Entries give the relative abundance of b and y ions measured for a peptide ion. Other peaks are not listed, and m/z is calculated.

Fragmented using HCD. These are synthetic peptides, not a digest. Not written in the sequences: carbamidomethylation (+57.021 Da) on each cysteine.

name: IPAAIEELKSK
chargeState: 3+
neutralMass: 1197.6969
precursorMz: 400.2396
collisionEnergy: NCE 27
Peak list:
147.113 4.6 y1
181.624 0.4 y3++
211.144 7.3 b2
234.145 14.7 y2
238.166 14.9 y4++
282.181 0.9 b3
302.687 1.8 y5++
353.218 18.2 b4
362.240 14.6 y3
367.208 1.9 y6++
423.750 16.0 y7++
459.269 22.6 y8++
466.302 2.7 b5
475.324 14.0 y4
494.787 40.4 y9++
543.314 100.0 y10++
595.345 1.5 b6
604.366 17.1 y5
724.388 4.2 b7
733.409 33.5 y6
846.493 16.0 y7
917.530 24.0 y8
988.567 14.4 y9

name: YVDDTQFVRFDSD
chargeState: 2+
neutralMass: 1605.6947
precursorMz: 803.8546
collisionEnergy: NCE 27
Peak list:
134.045 3.7 y1
221.077 27.6 y2
263.139 94.9 b2
336.104 6.0 y3
378.166 29.2 b3
483.172 9.0 y4
493.193 19.9 b4
507.238 1.0 y8++
557.762 1.4 y9++
562.772 4.6 b9++
594.241 14.7 b5
636.306 1.1 b10++
639.273 84.0 y5
672.789 1.0 y11++
693.820 10.5 b11++
722.299 10.6 b6
737.336 5.1 b12++
738.342 37.1 y6
869.368 9.4 b7
885.410 50.0 y7
968.436 5.5 b8
1013.469 27.8 y8
1114.516 24.4 y9
1124.537 22.5 b9
1229.543 21.1 y10
1271.605 4.2 b10
1344.570 100.0 y11
1386.632 5.8 b11
1443.639 6.7 y12

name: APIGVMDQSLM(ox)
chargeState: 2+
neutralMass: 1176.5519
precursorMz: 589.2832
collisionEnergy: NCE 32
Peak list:
166.053 100.0 y1
169.097 4.5 b2
279.137 16.6 y2
282.181 2.1 b3
339.203 5.9 b4
366.169 2.4 y3
438.271 9.6 b5
569.312 4.6 b6
684.339 6.3 b7
812.397 7.5 b8
899.429 9.7 b9
1012.513 2.3 b10

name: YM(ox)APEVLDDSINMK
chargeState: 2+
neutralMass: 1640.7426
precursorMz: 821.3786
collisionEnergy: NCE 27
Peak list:
147.113 2.1 y1
278.153 3.6 y2
311.106 74.3 b2
382.143 50.6 b3
392.196 7.0 y3
505.280 2.1 y4
592.312 8.7 y5
608.238 2.6 b5
630.811 31.5 y11++
666.329 24.0 y12++
739.847 3.2 y13++
820.391 3.4 b7
822.366 17.7 y7
935.450 27.5 y8
1034.519 11.6 y9
1050.445 0.8 b9
1137.477 0.7 b10
1163.561 7.0 y10
1250.561 0.5 b11
1260.614 100.0 y11
1331.651 59.5 y12
1364.604 0.9 b12
1495.644 0.5 b13

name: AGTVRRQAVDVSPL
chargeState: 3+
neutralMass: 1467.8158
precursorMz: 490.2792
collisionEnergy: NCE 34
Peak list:
129.066 0.5 b2
229.155 62.5 y2
230.114 0.8 b3
316.187 1.9 y3
321.196 1.0 b6++
329.182 0.4 b4
385.225 0.7 b7++
420.744 1.0 b8++
470.278 1.8 b9++
485.283 0.9 b5
527.791 100.0 b10++
577.325 19.8 b11++
620.841 62.5 b12++
641.384 0.5 b6
669.368 0.3 b13++

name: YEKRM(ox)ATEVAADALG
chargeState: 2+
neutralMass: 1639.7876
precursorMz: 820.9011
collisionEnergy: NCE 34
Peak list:
189.123 20.1 y2
293.113 17.9 b2
513.240 28.3 b8++
562.774 40.0 b9++
598.292 44.7 b10++
633.811 25.9 b11++
691.324 100.0 b12++
726.843 30.1 b13++
896.429 8.6 b7
1025.472 20.5 b8
1124.541 10.4 b9
1195.578 13.3 b10
1266.615 7.2 b11
1381.642 10.4 b12
1452.679 8.8 b13

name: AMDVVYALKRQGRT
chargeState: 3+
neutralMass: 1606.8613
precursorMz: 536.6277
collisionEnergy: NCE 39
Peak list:
120.066 13.3 y1
203.085 20.8 b2
318.112 33.8 b3
333.188 3.2 y3
417.180 3.0 b4
429.767 4.0 y7++
461.247 9.4 y4
465.286 8.6 y8++
546.817 47.9 y9++
596.352 66.2 y10++
645.886 39.0 y11++
703.399 100.0 y12++
768.919 7.7 y13++

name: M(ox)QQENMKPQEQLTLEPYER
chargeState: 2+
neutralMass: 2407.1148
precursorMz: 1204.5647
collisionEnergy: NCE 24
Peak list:
175.119 16.8 y1
276.101 10.6 b2
533.202 12.5 b4
564.278 89.0 y4
647.245 14.1 b5
693.320 38.6 y5
778.286 43.2 b6
906.381 33.4 b7
907.452 12.8 y7
1148.595 15.1 y9
1502.749 100.0 y12
1630.844 15.2 y13
1715.809 14.2 b14
1761.884 11.1 y14
1844.852 16.5 b15

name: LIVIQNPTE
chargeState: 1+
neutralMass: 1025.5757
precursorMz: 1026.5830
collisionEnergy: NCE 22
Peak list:
227.175 2.4 b2
326.244 15.3 b3
346.161 14.3 y3
439.328 15.9 b4
460.204 36.2 y4
567.386 20.9 b5
588.262 37.4 y5
681.429 100.0 b6
701.346 17.2 y6
778.482 7.6 b7
800.415 15.5 y7
879.530 8.4 b8

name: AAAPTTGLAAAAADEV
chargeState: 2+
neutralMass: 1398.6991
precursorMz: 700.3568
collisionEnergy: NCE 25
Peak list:
118.086 14.3 y1
143.081 45.4 b2
214.119 51.2 b3
247.129 27.6 y2
362.156 38.4 y3
412.219 11.3 b5
433.193 23.7 y4
504.230 30.3 y5
513.267 14.5 b6
570.288 16.7 b7
575.267 27.2 y6
646.304 21.5 y7
683.372 100.0 b8
717.341 22.9 y8
754.409 86.9 b9
825.446 75.6 b10
896.484 86.1 b11
967.521 66.0 b12
988.495 7.1 y11
1038.558 37.3 b13
1153.585 30.8 b14
1186.595 36.9 y13
1282.627 16.2 b15

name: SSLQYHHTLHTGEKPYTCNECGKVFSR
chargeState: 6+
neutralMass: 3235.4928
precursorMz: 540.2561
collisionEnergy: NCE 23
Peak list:
175.071 100.0 b2
254.648 3.5 y4++
262.151 2.1 y2
288.155 2.3 b3
318.695 1.4 y5++
347.206 2.1 y6++
358.672 2.2 b6++
402.200 7.4 b10+++
409.219 10.7 y3
416.214 2.8 b4
419.522 1.4 y10+++
427.221 13.5 y7++
435.883 2.5 b11+++
453.204 3.1 y11+++
491.742 4.6 y8++
534.267 54.7 b9++
548.764 10.4 y9++
602.797 8.9 b10++
627.308 76.5 b16+++
628.779 9.6 y10++
644.629 11.7 y16+++
678.312 18.5 y17+++
679.303 13.8 y11++
723.998 3.6 y18+++
809.361 4.9 y13++